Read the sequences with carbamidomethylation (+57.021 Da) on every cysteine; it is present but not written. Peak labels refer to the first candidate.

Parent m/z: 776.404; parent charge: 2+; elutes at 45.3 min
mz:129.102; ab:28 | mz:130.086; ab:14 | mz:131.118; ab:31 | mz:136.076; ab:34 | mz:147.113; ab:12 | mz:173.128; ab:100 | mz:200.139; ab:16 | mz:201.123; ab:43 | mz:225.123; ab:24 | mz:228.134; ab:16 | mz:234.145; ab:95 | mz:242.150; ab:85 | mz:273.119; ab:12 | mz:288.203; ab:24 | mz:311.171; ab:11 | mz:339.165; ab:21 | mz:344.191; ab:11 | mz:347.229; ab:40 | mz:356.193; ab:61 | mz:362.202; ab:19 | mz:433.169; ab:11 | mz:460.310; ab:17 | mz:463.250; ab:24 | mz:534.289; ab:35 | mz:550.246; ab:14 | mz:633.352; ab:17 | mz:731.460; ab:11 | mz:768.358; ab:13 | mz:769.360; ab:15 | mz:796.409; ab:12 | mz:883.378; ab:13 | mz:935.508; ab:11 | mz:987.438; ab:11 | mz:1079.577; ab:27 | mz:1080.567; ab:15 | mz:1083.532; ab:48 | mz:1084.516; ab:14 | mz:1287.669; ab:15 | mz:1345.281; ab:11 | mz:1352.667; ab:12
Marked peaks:
mz,ion
129.102,y1-H2O
130.086,y1-NH3
136.076,immonium Y
147.113,y1
200.139,int. NI-CO
225.123,b2-NH3
228.134,int. NI
234.145,y2
242.150,b2
339.165,b3-NH3
344.191,y3-H2O
356.193,b3
362.202,y3
463.250,y4
534.289,y5
633.352,y6
1083.532,y10
What it could be:
  LQNIADTYVATQSK (very strong)
PTMs: none
Calculated mass: 1550.7940 Da
Share of listed intensity explained: 54%
Cleavages seen: 9 of 13
Source protein: Lysosomal-trafficking regulator (LYST, Q99698)
Location: 2132-2145
Stretches of unproven order: L1-Q2, A5-Y8

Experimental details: Organism: Homo sapiens. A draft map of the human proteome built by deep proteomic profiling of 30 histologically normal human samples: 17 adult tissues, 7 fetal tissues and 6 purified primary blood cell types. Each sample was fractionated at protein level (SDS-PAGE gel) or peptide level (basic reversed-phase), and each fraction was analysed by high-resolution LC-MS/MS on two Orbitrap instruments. Experimental condition: clinical group: histologically normal; time: adult; material: retina; extract: basic reversed-phase peptide fractionation; method: basic reversed-phase fractionation, LTQ Orbitrap Elite; fraction: 12. Protease: trypsin. Fragmentation | HCD.